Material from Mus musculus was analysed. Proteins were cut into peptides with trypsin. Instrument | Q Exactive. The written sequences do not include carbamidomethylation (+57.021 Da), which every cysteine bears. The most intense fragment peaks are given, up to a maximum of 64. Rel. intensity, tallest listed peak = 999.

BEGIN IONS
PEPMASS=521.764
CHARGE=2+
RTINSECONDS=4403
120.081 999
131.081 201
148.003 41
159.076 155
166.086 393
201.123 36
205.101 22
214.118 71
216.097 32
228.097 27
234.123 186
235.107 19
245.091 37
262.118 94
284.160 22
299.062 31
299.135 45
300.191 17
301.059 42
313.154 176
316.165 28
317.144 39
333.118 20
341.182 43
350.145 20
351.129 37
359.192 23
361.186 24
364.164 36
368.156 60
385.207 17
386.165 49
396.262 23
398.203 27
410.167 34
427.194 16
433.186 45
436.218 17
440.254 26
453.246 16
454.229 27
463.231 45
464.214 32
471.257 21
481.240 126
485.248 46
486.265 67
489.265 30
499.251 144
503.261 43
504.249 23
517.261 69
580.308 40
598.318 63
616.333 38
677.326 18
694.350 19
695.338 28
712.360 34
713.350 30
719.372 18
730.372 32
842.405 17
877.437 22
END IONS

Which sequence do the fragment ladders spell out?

Precursor neutral mass is 1041.513 Da (m/z 521.764, charge state 2+).

Reading the y ions from the C-terminus, with water plus a proton (19.018) as the start:
y1 166.086: +147.068 = F
y2 313.154: +147.068 = F
y3 427.194: +114.040 = N
MH+ minus the last y ion: 615.33 = unidentified residues

The b-ion series, read from the N-terminus, with a start of 1.007 (one proton):
b2 159.076: +158.069 = a gap that fits A + S, or G + T (order open)
b3 216.097: +57.021 = G
b4 317.144: +101.047 = T
b6 517.261: +200.117 = a gap that fits L/I + S, or T + V (order open)
b7 616.333: +99.072 = V
b8 730.372: +114.039 = N
b9 877.437: +147.065 = F
MH+ - H2O - last b ion: 147.07 = F

Sequence with mass gaps: [gap 158.069]GT[gap 200.117]VNFF.

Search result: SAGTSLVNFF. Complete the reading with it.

The gap of 158.069 is SA, calculated 158.069.
The gap of 200.117 is SL, calculated 200.116.
The whole peptide comes to 1041.513 Da, against 1041.513 measured.

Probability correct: 99%
Marked peaks: imm. F = 120.081; a2 = 131.081; b2 = 159.076; y1 = 166.086; internal SL = 201.123; internal VN = 214.118; b3 = 216.097; internal NF-CO = 234.123; internal NF = 262.118; b4-H2O = 299.135; internal SLV = 300.191; y2 = 313.154; b4 = 317.144; internal GTSL = 359.192; internal VNF = 361.186; b5-H2O = 386.165; y3-NH3 = 410.167; y3 = 427.194; a6 = 489.265; b6-H2O = 499.251; b6 = 517.261; b7-H2O = 598.318; b7 = 616.333; b8-H2O = 712.360; b8-NH3 = 713.350; b8 = 730.372; b9 = 877.437